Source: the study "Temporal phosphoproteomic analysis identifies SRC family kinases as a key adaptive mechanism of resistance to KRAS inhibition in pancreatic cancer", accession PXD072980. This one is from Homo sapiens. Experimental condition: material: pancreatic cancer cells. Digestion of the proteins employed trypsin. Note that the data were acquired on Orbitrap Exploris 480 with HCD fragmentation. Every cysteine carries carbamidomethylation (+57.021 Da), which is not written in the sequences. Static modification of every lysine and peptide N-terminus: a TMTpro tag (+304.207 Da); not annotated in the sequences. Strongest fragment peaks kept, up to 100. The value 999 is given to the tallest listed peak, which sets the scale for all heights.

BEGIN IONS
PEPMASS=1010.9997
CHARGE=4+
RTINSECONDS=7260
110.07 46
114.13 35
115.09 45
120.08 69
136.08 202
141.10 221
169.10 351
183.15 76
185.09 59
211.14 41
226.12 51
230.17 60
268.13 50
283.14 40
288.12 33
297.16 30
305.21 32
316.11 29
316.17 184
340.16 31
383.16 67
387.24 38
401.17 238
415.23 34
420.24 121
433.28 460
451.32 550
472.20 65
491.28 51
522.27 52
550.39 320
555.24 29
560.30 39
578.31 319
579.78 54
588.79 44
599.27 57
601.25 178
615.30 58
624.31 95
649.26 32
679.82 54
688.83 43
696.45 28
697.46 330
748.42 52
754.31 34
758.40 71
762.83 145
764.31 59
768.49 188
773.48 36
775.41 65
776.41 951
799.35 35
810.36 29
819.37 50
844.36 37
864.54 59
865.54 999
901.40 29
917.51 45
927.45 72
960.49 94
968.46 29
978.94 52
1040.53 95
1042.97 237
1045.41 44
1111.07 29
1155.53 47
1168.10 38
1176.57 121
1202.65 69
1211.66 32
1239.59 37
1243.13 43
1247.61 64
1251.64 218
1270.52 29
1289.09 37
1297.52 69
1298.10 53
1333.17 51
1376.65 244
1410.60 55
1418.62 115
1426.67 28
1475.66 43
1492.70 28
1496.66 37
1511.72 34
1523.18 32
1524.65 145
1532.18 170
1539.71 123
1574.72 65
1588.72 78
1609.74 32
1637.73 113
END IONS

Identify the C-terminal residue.
The residue is lysine (K).

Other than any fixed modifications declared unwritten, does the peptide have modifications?
Yes, specifically phosphorylation on Y23.

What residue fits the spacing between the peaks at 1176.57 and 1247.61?
The peaks are 71.04 apart, matching alanine (A) with residue mass 71.04.

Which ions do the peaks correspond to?
* 451.32 = y1
* 550.39 = y2
* 697.46 = y3
* 768.49 = y4
* 865.54 = y5
* 433.28 = y5^2+
* 1251.64 = y20^2+
* 1333.17 = y21^2+
* 420.24 = b1
* 491.28 = b2
* 578.31 = b3
* 776.41 = b5
* 960.49 = b7
* 1176.57 = b9
* 1247.61 = b10
* 1376.65 = b11
* 1539.71 = b12
* 1239.59 = b22^2+
* 1418.62 = b24^2+
* 1532.18 = b26^2+
* 1588.72 = b27^2+
* 1243.13 = y20-NH3^2+
* 560.30 = b3-H2O
* 758.40 = b5-H2O
* 1523.18 = b26-H2O^2+
* 748.42 = a5
* 1511.72 = a12
* 141.10 = internal-PA-CO
* 169.10 = internal-PA
* 183.15 = internal-IP-CO
* 185.09 = internal-SP
* 211.14 = internal-IP
* 283.14 = internal-PAN
* 288.12 = internal-TDA
* 316.11 = internal-DAE
* 316.17 = internal-PAF
* 340.16 = internal-PANG
* 401.17 = internal-PSTD
* 415.23 = internal-PAFV
* 472.20 = internal-PSTDA
* 599.27 = internal-PTPSTD
* 601.25 = internal-PSTDAE
* 120.08 = imm. F
* 136.08 = imm. Y
* 305.21 = intact tag

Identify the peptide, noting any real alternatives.
DASPTPSTDAEYPANGSGADRIY(ph)DLNIPAFVK
Est. probability: 95%

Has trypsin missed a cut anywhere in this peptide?
After R21; 1 in total.